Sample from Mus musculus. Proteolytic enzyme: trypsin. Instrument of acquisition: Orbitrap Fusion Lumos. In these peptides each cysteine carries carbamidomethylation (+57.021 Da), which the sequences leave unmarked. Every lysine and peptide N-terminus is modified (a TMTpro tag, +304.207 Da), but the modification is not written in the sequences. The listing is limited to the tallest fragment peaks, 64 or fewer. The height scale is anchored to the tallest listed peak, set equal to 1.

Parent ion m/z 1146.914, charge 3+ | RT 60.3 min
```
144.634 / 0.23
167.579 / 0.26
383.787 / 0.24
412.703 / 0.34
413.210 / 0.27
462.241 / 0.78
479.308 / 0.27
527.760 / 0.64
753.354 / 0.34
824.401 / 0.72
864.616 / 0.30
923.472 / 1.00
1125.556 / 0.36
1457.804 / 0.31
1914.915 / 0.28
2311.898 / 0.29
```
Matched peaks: b4 = 753.354, b5 +A = 824.401, b6 +V = 923.472, b8 +MA = 1125.556
Matches:
1. MGMEAVMALLEATPDTPACVVSLSGNQSVR, probability 0.60
Observed mass: 3437.720 Da